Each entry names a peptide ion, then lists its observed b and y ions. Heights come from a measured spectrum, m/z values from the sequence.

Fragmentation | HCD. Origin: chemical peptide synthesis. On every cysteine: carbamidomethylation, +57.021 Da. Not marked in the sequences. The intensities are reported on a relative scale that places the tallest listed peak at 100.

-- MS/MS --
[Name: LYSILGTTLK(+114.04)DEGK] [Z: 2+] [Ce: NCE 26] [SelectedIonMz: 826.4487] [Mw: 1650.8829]
147.113, int 2 y(1)
204.134, int 6 y(2)
277.155, int 17 b(2)
333.177, int 4 y(3)
364.187, int 26 b(3)
448.204, int 10 y(4)
477.271, int 19 b(4)
588.317, int 8 y(10) 2+
590.355, int 7 b(5)
644.859, int 5 y(11) 2+
647.376, int 2 b(6)
688.375, int 21 y(12) 2+
690.342, int 12 y(5)
748.424, int 1 b(7)
769.907, int 8 y(13) 2+
803.426, int 10 y(6)
904.473, int 17 y(7)
1005.521, int 20 y(8)
1062.543, int 100 y(9)
1175.627, int 51 y(10)
1204.694, int 3 b(10)
1288.711, int 6 y(11)
1319.721, int 2 b(11)
1375.743, int 16 y(12)
1448.763, int 1 b(12)

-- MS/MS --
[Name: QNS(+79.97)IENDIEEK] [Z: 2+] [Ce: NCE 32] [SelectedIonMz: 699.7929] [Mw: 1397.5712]
147.113, int 35 y(1)
243.109, int 13 b(2)
276.155, int 53 y(2)
405.198, int 39 y(3)
410.107, int 4 b(3)
518.282, int 31 y(4)
633.309, int 30 y(5)
747.352, int 64 y(6)
876.395, int 100 y(7)
989.479, int 15 y(8)
1156.477, int 6 y(9)

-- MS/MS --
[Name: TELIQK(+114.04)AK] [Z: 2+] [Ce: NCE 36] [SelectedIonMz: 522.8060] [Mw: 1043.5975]
147.113, int 5 y(1)
218.150, int 7 y(2)
231.098, int 100 b(2)
344.182, int 24 b(3)
351.219, int 2 y(5) 2+
457.266, int 2 b(4)
460.288, int 36 y(3)
588.346, int 41 y(4)
701.430, int 45 y(5)
814.515, int 44 y(6)
943.557, int 3 y(7)

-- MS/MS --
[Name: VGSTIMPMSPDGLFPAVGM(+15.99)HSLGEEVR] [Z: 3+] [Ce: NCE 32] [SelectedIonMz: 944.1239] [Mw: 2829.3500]
157.097, int 13 b(2)
175.119, int 24 y(1)
244.129, int 8 b(3)
274.187, int 27 y(2)
345.177, int 15 b(4)
403.230, int 13 y(3)
463.738, int 5 y(8) 2+
532.273, int 6 y(4)
565.767, int 5 y(10) 2+
589.301, int 43 b(6)
615.301, int 10 y(11) 2+
650.819, int 3 y(12) 2+
699.346, int 55 y(13) 2+
702.378, int 15 y(6)
772.880, int 21 y(14) 2+
789.410, int 28 y(7)
817.395, int 16 b(8)
857.933, int 14 y(16) 2+
915.446, int 5 y(17) 2+
926.469, int 29 y(8)
963.973, int 56 y(18) 2+
1007.489, int 32 y(19) 2+
1073.504, int 18 y(9)
1121.539, int 82 b(22) 2+
1130.526, int 44 y(10)
1187.055, int 20 y(22) 2+
1229.594, int 14 y(11)
1243.597, int 5 y(23) 2+
1300.631, int 9 y(12)
1397.684, int 100 y(13)
1433.680, int 2 b(14)
1544.753, int 25 y(14)
1714.858, int 7 y(16)
1926.938, int 4 y(18)

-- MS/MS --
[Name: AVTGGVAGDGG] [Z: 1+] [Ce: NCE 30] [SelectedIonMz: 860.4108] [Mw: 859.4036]
171.113, int 9 b(2)
248.088, int 7 y(3)
272.160, int 11 b(3)
305.109, int 9 y(4)
376.146, int 40 y(5)
386.203, int 100 b(5)
475.215, int 8 y(6)
485.272, int 44 b(6)
532.236, int 9 y(7)
556.309, int 22 b(7)
589.258, int 8 y(8)
613.330, int 5 b(8)
690.305, int 17 y(9)
728.357, int 10 b(9)

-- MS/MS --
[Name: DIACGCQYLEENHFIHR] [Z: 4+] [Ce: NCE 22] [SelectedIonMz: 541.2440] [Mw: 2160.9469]
175.119, int 2 y(1)
229.118, int 38 b(2)
300.155, int 8 b(3)
398.872, int 8 y(9) 3+
412.220, int 2 y(6) 2+
453.226, int 6 y(10) 3+
460.186, int 6 b(4)
476.741, int 8 y(7) 2+
517.208, int 4 b(5)
549.256, int 2 y(12) 3+
568.263, int 8 y(13) 3+
572.330, int 2 y(4)
597.804, int 96 y(9) 2+
621.607, int 37 y(14) 3+
645.286, int 100 y(15) 3+
677.238, int 6 b(6)
679.336, int 65 y(10) 2+
743.365, int 15 y(11) 2+
805.297, int 15 b(7)
823.381, int 6 y(12) 2+
851.891, int 38 y(13) 2+
968.360, int 8 b(8)

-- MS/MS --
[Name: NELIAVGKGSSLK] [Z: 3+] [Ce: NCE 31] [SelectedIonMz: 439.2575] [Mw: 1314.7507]
147.113, int 34 y(1)
244.093, int 22 b(2)
260.197, int 5 y(2)
310.192, int 2 y(6) 2+
338.703, int 17 y(7) 2+
347.229, int 3 y(3)
357.177, int 8 b(3)
388.237, int 40 y(8) 2+
413.245, int 1 b(8) 2+
423.756, int 100 y(9) 2+
470.261, int 2 b(4)
480.298, int 94 y(10) 2+
491.282, int 26 y(5)
536.840, int 27 y(11) 2+
601.361, int 8 y(12) 2+
619.377, int 5 y(6)
676.399, int 46 y(7)
775.467, int 22 y(8)
846.504, int 36 y(9)
959.588, int 4 y(10)

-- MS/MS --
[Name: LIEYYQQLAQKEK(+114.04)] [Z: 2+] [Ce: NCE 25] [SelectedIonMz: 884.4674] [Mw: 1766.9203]
227.175, int 44 b(2)
261.156, int 64 y(1)
356.218, int 51 b(3)
390.198, int 25 y(2)
518.293, int 75 y(3)
519.281, int 37 b(4)
543.799, int 3 y(8) 2+
625.330, int 8 y(9) 2+
646.352, int 46 y(4)
682.345, int 20 b(5)
706.862, int 31 y(10) 2+
717.389, int 100 y(5)
754.393, int 5 b(12) 2+
771.383, int 77 y(11) 2+
810.403, int 23 b(6)
827.925, int 45 y(12) 2+
830.473, int 68 y(6)
938.462, int 34 b(7)
958.532, int 49 y(7)
1051.546, int 37 b(8)
1086.590, int 60 y(8)
1122.583, int 25 b(9)
1249.654, int 63 y(9)
1250.642, int 36 b(10)
1378.737, int 6 b(11)
1412.717, int 31 y(10)
1507.779, int 40 b(12)
1541.759, int 27 y(11)